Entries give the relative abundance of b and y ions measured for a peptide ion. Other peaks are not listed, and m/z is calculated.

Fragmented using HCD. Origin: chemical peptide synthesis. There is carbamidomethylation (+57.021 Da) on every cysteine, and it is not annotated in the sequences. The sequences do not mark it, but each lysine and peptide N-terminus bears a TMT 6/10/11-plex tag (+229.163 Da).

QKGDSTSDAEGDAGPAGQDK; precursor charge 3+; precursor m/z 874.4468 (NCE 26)
825.405   100 "b12++";
639.341   88 "b8++";
860.923   76 "b13++";
444.271   66 "b4++";
889.434   65 "b14++";
739.380   49 "b10++";
844.473   47 "y6";
901.494   43 "y7";
676.383   38 "y4";
422.740   33 "y6++";
376.276   32 "y1";
972.531   30 "y8";
451.251   24 "y7++";
674.859   19 "b9++";
491.303   14 "y2";
619.361   13 "y3";
1144.580   13 "y10";
486.769   10 "y8++";
1344.659   10 "y12";
767.891   8 "b11++";
572.793   7 "y10++";
581.827   7 "b7++"

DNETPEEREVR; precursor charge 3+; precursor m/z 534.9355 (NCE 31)
665.310   100 "b9++";
344.690   95 "y5++";
274.187   71 "y2";
508.262   68 "y8++";
588.283   61 "b3";
345.197   37 "b1";
915.426   37 "b6";
689.330   26 "b4";
175.119   23 "y1";
629.805   23 "y10++";
280.169   22 "y4++";
714.844   21 "b10++";
459.240   12 "b2";
600.788   12 "b8++";
457.738   8 "y7++";
1044.468   6 "b7";
403.230   3 "y3";
914.469   3 "y7";
572.783   2 "y9++"

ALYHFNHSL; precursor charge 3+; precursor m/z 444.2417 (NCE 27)
110.071   100 "imm(H)";
577.355   99 "b3";
488.266   61 "b6++";
414.291   52 "b2";
556.796   51 "b7++";
357.710   45 "b4++";
219.134   44 "y2";
617.304   26 "y5";
600.312   23 "b8++";
377.685   15 "y6++";
975.525   14 "b6";
132.102   13 "y1";
431.245   13 "b5++";
356.193   12 "y3";
714.414   12 "b4";
301.207   10 "b1";
470.236   9 "y4";
754.363   7 "y6";
861.482   6 "b5";
459.217   1 "y7++"

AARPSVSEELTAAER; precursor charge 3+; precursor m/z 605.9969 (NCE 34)
175.119   100 "y1";
578.812   56 "b9++";
264.676   37 "b3++";
635.354   35 "b10++";
721.396   35 "b12++";
685.878   34 "b11++";
547.283   33 "y5";
660.367   29 "y6";
514.290   28 "b8++";
756.915   28 "b13++";
821.436   28 "b14++";
1005.485   20 "y9";
789.410   19 "y7";
446.236   17 "y4";
1288.638   10 "y12";
375.199   9 "y3";
918.453   8 "y8";
356.719   7 "b5++";
449.769   7 "b7++";
301.207   6 "b1";
372.244   6 "b2";
304.162   5 "y2";
406.253   5 "b6++";
528.346   5 "b3";
644.823   3 "y12++";
758.392   3 "y14++";
1104.553   3 "y10";
1156.616   3 "b9";
1191.585   2 "y11";
274.145   1 "y5++";
313.203   1 "b4++";
503.246   1 "y9++";
722.873   1 "y13++"

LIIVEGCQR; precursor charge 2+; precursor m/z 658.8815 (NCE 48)
343.254   100 "b1";
456.338   83 "b2";
569.422   60 "b3";
175.119   51 "y1";
520.230   46 "y4";
668.491   18 "b4";
303.178   13 "y2";
861.425   10 "y7";
748.341   9 "y6";
974.509   9 "y8";
649.272   7 "y5";
797.533   6 "b5";
463.208   5 "y3";
854.555   4 "b6"